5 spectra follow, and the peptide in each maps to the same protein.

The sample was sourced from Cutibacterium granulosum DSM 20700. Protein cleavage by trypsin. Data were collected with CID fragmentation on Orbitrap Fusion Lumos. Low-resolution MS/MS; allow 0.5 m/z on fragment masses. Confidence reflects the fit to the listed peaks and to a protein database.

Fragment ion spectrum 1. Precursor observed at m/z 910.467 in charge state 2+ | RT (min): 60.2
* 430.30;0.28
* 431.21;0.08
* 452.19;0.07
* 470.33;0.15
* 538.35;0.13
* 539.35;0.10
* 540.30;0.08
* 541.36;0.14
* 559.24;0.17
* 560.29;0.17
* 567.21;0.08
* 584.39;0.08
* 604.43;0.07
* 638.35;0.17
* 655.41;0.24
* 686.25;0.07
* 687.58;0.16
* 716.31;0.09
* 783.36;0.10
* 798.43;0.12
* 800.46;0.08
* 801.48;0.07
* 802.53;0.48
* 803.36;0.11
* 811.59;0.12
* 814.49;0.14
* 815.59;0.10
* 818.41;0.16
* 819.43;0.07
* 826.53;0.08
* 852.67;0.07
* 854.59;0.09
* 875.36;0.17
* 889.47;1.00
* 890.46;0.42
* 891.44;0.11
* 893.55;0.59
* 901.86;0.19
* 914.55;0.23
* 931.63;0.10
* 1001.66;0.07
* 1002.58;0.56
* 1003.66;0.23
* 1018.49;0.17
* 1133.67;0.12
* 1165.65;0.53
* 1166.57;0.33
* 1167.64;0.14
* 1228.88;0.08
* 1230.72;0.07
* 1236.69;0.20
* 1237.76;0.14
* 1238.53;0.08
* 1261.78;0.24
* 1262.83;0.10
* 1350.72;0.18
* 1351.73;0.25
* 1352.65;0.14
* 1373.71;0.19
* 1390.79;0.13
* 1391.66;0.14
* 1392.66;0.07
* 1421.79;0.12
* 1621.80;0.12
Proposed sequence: VVSLANAYISDQEPWK (0.99)
Ions assigned:
* 430.30;0.28 [y3]
* 431.21;0.08 [y3 13C]
* 452.19;0.07 [?]
* 470.33;0.15 [b5]
* 538.35;0.13 [?]
* 539.35;0.10 [?]
* 540.30;0.08 [?]
* 541.36;0.14 [y4-H2O]
* 559.24;0.17 [y4]
* 560.29;0.17 [?]
* 567.21;0.08 [?]
* 584.39;0.08 [b6]
* 604.43;0.07 [?]
* 638.35;0.17 [b7-NH3]
* 655.41;0.24 [b7]
* 686.25;0.07 [?]
* 687.58;0.16 [?]
* 716.31;0.09 [?]
* 783.36;0.10 [?]
* 798.43;0.12 [?]
* 800.46;0.08 [b8-H2O]
* 801.48;0.07 [?]
* 802.53;0.48 [y6]
* 803.36;0.11 [y6 13C]
* 811.59;0.12 [y14++]
* 814.49;0.14 [?]
* 815.59;0.10 [?]
* 818.41;0.16 [b8]
* 819.43;0.07 [b8 13C]
* 826.53;0.08 [?]
* 852.67;0.07 [?]
* 854.59;0.09 [?]
* 875.36;0.17 [?]
* 889.47;1.00 [y7]
* 890.46;0.42 [y7 13C]
* 891.44;0.11 [?]
* 893.55;0.59 [?]
* 901.86;0.19 [precursor-H2O++]
* 914.55;0.23 [b9-NH3]
* 931.63;0.10 [b9]
* 1001.66;0.07 [b10-NH3]
* 1002.58;0.56 [y8]
* 1003.66;0.23 [y8 13C]
* 1018.49;0.17 [b10]
* 1133.67;0.12 [b11]
* 1165.65;0.53 [y9]
* 1166.57;0.33 [y9 13C]
* 1167.64;0.14 [?]
* 1228.88;0.08 [?]
* 1230.72;0.07 [?]
* 1236.69;0.20 [y10]
* 1237.76;0.14 [y10 13C]
* 1238.53;0.08 [?]
* 1261.78;0.24 [b12]
* 1262.83;0.10 [b12 13C]
* 1350.72;0.18 [y11]
* 1351.73;0.25 [?]
* 1352.65;0.14 [?]
* 1373.71;0.19 [b13-NH3]
* 1390.79;0.13 [b13]
* 1391.66;0.14 [b13 13C]
* 1392.66;0.07 [?]
* 1421.79;0.12 [y12]
* 1621.80;0.12 [y14]

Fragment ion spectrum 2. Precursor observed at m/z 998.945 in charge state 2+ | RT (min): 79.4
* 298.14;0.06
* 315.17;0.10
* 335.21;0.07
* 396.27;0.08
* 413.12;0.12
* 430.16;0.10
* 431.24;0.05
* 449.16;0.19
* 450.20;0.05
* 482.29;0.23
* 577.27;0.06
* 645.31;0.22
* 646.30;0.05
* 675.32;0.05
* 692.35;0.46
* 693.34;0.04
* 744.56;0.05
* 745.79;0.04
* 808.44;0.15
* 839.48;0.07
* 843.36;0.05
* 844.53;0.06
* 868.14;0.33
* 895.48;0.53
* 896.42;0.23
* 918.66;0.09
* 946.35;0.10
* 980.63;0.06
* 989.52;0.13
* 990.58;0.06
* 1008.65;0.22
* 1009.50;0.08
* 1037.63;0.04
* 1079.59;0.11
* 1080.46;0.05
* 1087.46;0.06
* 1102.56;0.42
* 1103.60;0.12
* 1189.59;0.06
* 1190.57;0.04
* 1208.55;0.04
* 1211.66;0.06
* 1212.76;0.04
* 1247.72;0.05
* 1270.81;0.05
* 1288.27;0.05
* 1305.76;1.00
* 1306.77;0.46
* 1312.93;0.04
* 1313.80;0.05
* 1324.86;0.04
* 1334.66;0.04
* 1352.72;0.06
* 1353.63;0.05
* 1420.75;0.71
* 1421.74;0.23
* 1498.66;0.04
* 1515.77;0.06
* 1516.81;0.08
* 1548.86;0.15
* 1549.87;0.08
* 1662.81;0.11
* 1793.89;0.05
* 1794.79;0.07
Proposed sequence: DFWQDPEALSYYFMGK (0.99)
Ions assigned:
* 298.14;0.06 [?]
* 315.17;0.10 [?]
* 335.21;0.07 [y3]
* 396.27;0.08 [?]
* 413.12;0.12 [?]
* 430.16;0.10 [?]
* 431.24;0.05 [?]
* 449.16;0.19 [b3]
* 450.20;0.05 [b3 13C]
* 482.29;0.23 [y4]
* 577.27;0.06 [b4]
* 645.31;0.22 [y5]
* 646.30;0.05 [y5 13C]
* 675.32;0.05 [b5-NH3]
* 692.35;0.46 [b5]
* 693.34;0.04 [b5 13C]
* 744.56;0.05 [?]
* 745.79;0.04 [?]
* 808.44;0.15 [y6]
* 839.48;0.07 [?]
* 843.36;0.05 [?]
* 844.53;0.06 [?]
* 868.14;0.33 [y14++]
* 895.48;0.53 [y7]
* 896.42;0.23 [y7 13C]
* 918.66;0.09 [?]
* 946.35;0.10 [?]
* 980.63;0.06 [?]
* 989.52;0.13 [b8]
* 990.58;0.06 [?]
* 1008.65;0.22 [y8]
* 1009.50;0.08 [y8 13C]
* 1037.63;0.04 [?]
* 1079.59;0.11 [y9]
* 1080.46;0.05 [y9 13C]
* 1087.46;0.06 [?]
* 1102.56;0.42 [b9]
* 1103.60;0.12 [b9 13C]
* 1189.59;0.06 [b10]
* 1190.57;0.04 [?]
* 1208.55;0.04 [y10]
* 1211.66;0.06 [?]
* 1212.76;0.04 [?]
* 1247.72;0.05 [?]
* 1270.81;0.05 [?]
* 1288.27;0.05 [?]
* 1305.76;1.00 [y11]
* 1306.77;0.46 [y11 13C]
* 1312.93;0.04 [?]
* 1313.80;0.05 [?]
* 1324.86;0.04 [?]
* 1334.66;0.04 [b11-H2O]
* 1352.72;0.06 [b11]
* 1353.63;0.05 [b11 13C]
* 1420.75;0.71 [y12]
* 1421.74;0.23 [y12 13C]
* 1498.66;0.04 [b12-NH3]
* 1515.77;0.06 [b12]
* 1516.81;0.08 [?]
* 1548.86;0.15 [y13]
* 1549.87;0.08 [y13 13C]
* 1662.81;0.11 [b13]
* 1793.89;0.05 [b14]
* 1794.79;0.07 [?]

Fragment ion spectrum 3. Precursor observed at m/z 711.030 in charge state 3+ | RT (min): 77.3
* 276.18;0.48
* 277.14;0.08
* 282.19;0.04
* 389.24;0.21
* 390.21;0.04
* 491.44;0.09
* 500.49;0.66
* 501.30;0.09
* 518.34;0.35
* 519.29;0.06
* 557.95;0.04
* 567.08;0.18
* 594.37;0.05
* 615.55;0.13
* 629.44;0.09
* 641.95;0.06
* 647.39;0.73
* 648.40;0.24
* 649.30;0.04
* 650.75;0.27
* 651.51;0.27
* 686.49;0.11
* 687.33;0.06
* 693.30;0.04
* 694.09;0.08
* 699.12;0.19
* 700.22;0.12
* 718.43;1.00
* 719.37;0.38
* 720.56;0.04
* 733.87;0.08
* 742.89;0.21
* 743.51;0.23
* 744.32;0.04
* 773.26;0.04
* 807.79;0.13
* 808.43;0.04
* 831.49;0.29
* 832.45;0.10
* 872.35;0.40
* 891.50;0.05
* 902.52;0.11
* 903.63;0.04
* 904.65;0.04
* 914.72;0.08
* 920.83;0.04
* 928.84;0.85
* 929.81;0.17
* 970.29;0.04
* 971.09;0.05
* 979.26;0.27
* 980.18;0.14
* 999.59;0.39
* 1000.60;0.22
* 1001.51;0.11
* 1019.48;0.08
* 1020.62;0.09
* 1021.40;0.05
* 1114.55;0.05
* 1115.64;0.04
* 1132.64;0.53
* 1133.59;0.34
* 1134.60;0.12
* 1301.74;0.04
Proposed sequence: ETEHFFLDLPALAEELTR (0.99)
Ions assigned:
* 276.18;0.48 [y2]
* 277.14;0.08 [?]
* 282.19;0.04 [?]
* 389.24;0.21 [y3]
* 390.21;0.04 [y3 13C]
* 491.44;0.09 [y9-H2O++]
* 500.49;0.66 [y9++]
* 501.30;0.09 [?]
* 518.34;0.35 [y4]
* 519.29;0.06 [y4 13C]
* 557.95;0.04 [b9-H2O++]
* 567.08;0.18 [b9++]
* 594.37;0.05 [?]
* 615.55;0.13 [b10++]
* 629.44;0.09 [y5-H2O]
* 641.95;0.06 [b11-H2O++]
* 647.39;0.73 [y5]
* 648.40;0.24 [y5 13C]
* 649.30;0.04 [?]
* 650.75;0.27 [b11++]
* 651.51;0.27 [?]
* 686.49;0.11 [?]
* 687.33;0.06 [?]
* 693.30;0.04 [?]
* 694.09;0.08 [?]
* 699.12;0.19 [?]
* 700.22;0.12 [?]
* 718.43;1.00 [y6]
* 719.37;0.38 [y6 13C]
* 720.56;0.04 [?]
* 733.87;0.08 [b13-H2O++]
* 742.89;0.21 [b13++]
* 743.51;0.23 [?]
* 744.32;0.04 [?]
* 773.26;0.04 [?]
* 807.79;0.13 [b14++]
* 808.43;0.04 [?]
* 831.49;0.29 [y7]
* 832.45;0.10 [y7 13C]
* 872.35;0.40 [b15++]
* 891.50;0.05 [?]
* 902.52;0.11 [y8]
* 903.63;0.04 [y8 13C]
* 904.65;0.04 [?]
* 914.72;0.08 [?]
* 920.83;0.04 [?]
* 928.84;0.85 [b16++]
* 929.81;0.17 [?]
* 970.29;0.04 [?]
* 971.09;0.05 [?]
* 979.26;0.27 [b17++]
* 980.18;0.14 [?]
* 999.59;0.39 [y9]
* 1000.60;0.22 [y9 13C]
* 1001.51;0.11 [?]
* 1019.48;0.08 [b8]
* 1020.62;0.09 [?]
* 1021.40;0.05 [?]
* 1114.55;0.05 [b9-H2O]
* 1115.64;0.04 [b9-H2O 13C]
* 1132.64;0.53 [b9]
* 1133.59;0.34 [b9 13C]
* 1134.60;0.12 [?]
* 1301.74;0.04 [?]

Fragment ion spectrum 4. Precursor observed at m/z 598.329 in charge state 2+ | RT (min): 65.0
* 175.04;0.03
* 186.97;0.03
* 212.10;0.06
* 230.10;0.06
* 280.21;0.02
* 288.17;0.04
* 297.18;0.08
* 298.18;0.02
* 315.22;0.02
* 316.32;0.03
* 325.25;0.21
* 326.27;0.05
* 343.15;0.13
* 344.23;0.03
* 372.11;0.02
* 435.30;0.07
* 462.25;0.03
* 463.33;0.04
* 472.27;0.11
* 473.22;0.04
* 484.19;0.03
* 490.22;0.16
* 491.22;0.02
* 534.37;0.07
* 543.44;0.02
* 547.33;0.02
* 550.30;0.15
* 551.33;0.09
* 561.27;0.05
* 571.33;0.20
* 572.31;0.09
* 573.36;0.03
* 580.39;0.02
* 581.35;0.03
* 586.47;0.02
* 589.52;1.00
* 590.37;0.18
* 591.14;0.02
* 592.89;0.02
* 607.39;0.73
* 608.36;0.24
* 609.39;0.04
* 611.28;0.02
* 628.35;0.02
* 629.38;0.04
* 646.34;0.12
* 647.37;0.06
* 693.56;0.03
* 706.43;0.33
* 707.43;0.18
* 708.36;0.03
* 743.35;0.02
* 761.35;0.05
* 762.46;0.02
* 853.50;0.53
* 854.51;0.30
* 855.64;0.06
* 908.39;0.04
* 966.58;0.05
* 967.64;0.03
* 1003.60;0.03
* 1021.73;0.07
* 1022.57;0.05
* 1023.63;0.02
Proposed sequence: GATIFVGDFLR (0.99)
Ions assigned:
* 175.04;0.03 [y1]
* 186.97;0.03 [?]
* 212.10;0.06 [b3-H2O]
* 230.10;0.06 [b3]
* 280.21;0.02 [?]
* 288.17;0.04 [y2]
* 297.18;0.08 [?]
* 298.18;0.02 [?]
* 315.22;0.02 [a4]
* 316.32;0.03 [?]
* 325.25;0.21 [b4-H2O]
* 326.27;0.05 [?]
* 343.15;0.13 [b4]
* 344.23;0.03 [?]
* 372.11;0.02 [?]
* 435.30;0.07 [y3]
* 462.25;0.03 [a5]
* 463.33;0.04 [?]
* 472.27;0.11 [b5-H2O]
* 473.22;0.04 [b5-H2O 13C]
* 484.19;0.03 [?]
* 490.22;0.16 [b5]
* 491.22;0.02 [b5 13C]
* 534.37;0.07 [y9++]
* 543.44;0.02 [?]
* 547.33;0.02 [?]
* 550.30;0.15 [y4]
* 551.33;0.09 [?]
* 561.27;0.05 [?]
* 571.33;0.20 [b6-H2O]
* 572.31;0.09 [b6-H2O 13C]
* 573.36;0.03 [?]
* 580.39;0.02 [?]
* 581.35;0.03 [?]
* 586.47;0.02 [?]
* 589.52;1.00 [precursor-H2O++]
* 590.37;0.18 [?]
* 591.14;0.02 [?]
* 592.89;0.02 [?]
* 607.39;0.73 [y5]
* 608.36;0.24 [y5 13C]
* 609.39;0.04 [?]
* 611.28;0.02 [?]
* 628.35;0.02 [b7-H2O]
* 629.38;0.04 [?]
* 646.34;0.12 [b7]
* 647.37;0.06 [b7 13C]
* 693.56;0.03 [?]
* 706.43;0.33 [y6]
* 707.43;0.18 [y6 13C]
* 708.36;0.03 [?]
* 743.35;0.02 [b8-H2O]
* 761.35;0.05 [b8]
* 762.46;0.02 [b8 13C]
* 853.50;0.53 [y7]
* 854.51;0.30 [y7 13C]
* 855.64;0.06 [?]
* 908.39;0.04 [b9]
* 966.58;0.05 [y8]
* 967.64;0.03 [y8 13C]
* 1003.60;0.03 [b10-H2O]
* 1021.73;0.07 [?]
* 1022.57;0.05 [?]
* 1023.63;0.02 [?]

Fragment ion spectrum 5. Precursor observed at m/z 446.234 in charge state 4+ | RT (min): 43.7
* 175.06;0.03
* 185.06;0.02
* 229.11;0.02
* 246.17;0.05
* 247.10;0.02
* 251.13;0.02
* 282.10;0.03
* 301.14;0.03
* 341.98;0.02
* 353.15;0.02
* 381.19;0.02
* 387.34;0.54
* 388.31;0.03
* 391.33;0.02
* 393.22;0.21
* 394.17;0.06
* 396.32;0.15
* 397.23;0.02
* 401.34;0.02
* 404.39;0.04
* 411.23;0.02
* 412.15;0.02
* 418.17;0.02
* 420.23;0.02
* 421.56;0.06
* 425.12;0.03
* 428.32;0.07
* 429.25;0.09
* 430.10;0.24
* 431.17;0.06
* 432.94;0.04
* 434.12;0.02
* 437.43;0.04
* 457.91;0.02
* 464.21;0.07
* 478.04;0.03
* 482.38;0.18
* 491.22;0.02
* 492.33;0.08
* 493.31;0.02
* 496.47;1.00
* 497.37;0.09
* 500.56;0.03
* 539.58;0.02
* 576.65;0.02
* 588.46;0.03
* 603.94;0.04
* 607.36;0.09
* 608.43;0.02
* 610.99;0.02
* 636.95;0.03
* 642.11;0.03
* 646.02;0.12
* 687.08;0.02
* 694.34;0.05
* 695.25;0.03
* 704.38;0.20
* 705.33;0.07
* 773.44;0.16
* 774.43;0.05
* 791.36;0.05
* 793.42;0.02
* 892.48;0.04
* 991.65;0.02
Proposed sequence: HIGHVSGFGVPSDVFAR (0.99)
Ions assigned:
* 175.06;0.03 [y1]
* 185.06;0.02 [?]
* 229.11;0.02 [?]
* 246.17;0.05 [y2]
* 247.10;0.02 [?]
* 251.13;0.02 [b2]
* 282.10;0.03 [?]
* 301.14;0.03 [?]
* 341.98;0.02 [?]
* 353.15;0.02 [?]
* 381.19;0.02 [?]
* 387.34;0.54 [?]
* 388.31;0.03 [?]
* 391.33;0.02 [?]
* 393.22;0.21 [y3]
* 394.17;0.06 [y3 13C]
* 396.32;0.15 [y7++]
* 397.23;0.02 [?]
* 401.34;0.02 [?]
* 404.39;0.04 [?]
* 411.23;0.02 [?]
* 412.15;0.02 [?]
* 418.17;0.02 [b8++]
* 420.23;0.02 [?]
* 421.56;0.06 [?]
* 425.12;0.03 [?]
* 428.32;0.07 [?]
* 429.25;0.09 [?]
* 430.10;0.24 [?]
* 431.17;0.06 [?]
* 432.94;0.04 [?]
* 434.12;0.02 [?]
* 437.43;0.04 [?]
* 457.91;0.02 [?]
* 464.21;0.07 [?]
* 478.04;0.03 [?]
* 482.38;0.18 [?]
* 491.22;0.02 [?]
* 492.33;0.08 [y4]
* 493.31;0.02 [y4 13C]
* 496.47;1.00 [b10++]
* 497.37;0.09 [?]
* 500.56;0.03 [?]
* 539.58;0.02 [?]
* 576.65;0.02 [?]
* 588.46;0.03 [b12++]
* 603.94;0.04 [?]
* 607.36;0.09 [y5]
* 608.43;0.02 [y5 13C]
* 610.99;0.02 [?]
* 636.95;0.03 [?]
* 642.11;0.03 [?]
* 646.02;0.12 [b13++]
* 687.08;0.02 [?]
* 694.34;0.05 [y6]
* 695.25;0.03 [y6 13C]
* 704.38;0.20 [?]
* 705.33;0.07 [?]
* 773.44;0.16 [y7-H2O]
* 774.43;0.05 [?]
* 791.36;0.05 [y7]
* 793.42;0.02 [?]
* 892.48;0.04 [b9]
* 991.65;0.02 [?]

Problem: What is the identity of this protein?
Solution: Methionine--tRNA ligase (metG, U1EWJ4).

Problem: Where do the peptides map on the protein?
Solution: HIGHVSGFGVPSDVFAR (19-35), ETEHFFLDLPALAEELTR (185-202), DFWQDPEALSYYFMGK (282-297), GATIFVGDFLR (355-365), VVSLANAYISDQEPWK (466-481).

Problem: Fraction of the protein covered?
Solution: Residues covered: 78; residues in the protein: 596; coverage: 13%.